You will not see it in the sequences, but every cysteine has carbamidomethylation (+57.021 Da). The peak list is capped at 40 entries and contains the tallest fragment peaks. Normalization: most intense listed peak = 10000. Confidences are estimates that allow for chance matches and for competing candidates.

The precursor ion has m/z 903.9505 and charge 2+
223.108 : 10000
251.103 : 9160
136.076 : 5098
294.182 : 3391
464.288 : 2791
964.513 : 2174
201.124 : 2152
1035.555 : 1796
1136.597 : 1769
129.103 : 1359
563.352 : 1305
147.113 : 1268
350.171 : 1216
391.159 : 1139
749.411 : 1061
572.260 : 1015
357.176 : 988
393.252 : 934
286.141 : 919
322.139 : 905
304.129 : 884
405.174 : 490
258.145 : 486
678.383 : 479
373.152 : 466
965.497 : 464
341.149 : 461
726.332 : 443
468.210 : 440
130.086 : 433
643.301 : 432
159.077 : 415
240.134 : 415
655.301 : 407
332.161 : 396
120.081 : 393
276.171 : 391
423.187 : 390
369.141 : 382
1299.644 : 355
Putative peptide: SYVTGYTASQADVAVFK, high
Chemical formula: C82H123N19O27
Error: +1.6 ppm
Share of listed intensity explained: 87%
Cleavages seen: 11 of 16
Protein: Elongation factor 1-beta (NCU06035, Q7S4F0)
Protein positions: 23-39
Protein's organism: Neurospora crassa
Precursor neutral mass: 1805.886 Da
Residues the ladder does not order: S1-Y2, T4-Y6, S9-A11
Assignments:
223.108 : 10000 a2+
251.103 : 9160 b2+
136.076 : 5098 imm. Y
294.182 : 3391 y2+
464.288 : 2791 y4+
964.513 : 2174 y9+
201.124 : 2152 int VT
1035.555 : 1796 y10+
1136.597 : 1769 y11+
129.103 : 1359 y1-H2O+
563.352 : 1305 y5+
147.113 : 1268 y1+
350.171 : 1216 b3+
391.159 : 1139 ?
749.411 : 1061 ?
572.260 : 1015 ?
357.176 : 988 int ADVA
393.252 : 934 y3+
286.141 : 919 int ADV
322.139 : 905 int TGY
304.129 : 884 int TGY-H2O
405.174 : 490 ?
258.145 : 486 int VTG
678.383 : 479 y6+
373.152 : 466 ?
965.497 : 464 ?
341.149 : 461 ?
726.332 : 443 ?
468.210 : 440 ?
130.086 : 433 y1-NH3+
643.301 : 432 ?
159.077 : 415 int TG
240.134 : 415 int VTG-H2O
655.301 : 407 ?
332.161 : 396 b3-H2O+
120.081 : 393 imm. F
276.171 : 391 y2-H2O+
423.187 : 390 int TGYT
369.141 : 382 ?
1299.644 : 355 ?

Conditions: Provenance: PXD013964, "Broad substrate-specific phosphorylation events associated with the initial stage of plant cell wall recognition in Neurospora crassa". The sample was obtained from Neurospora crassa. The protease here was trypsin. Spectra were acquired on Q Exactive.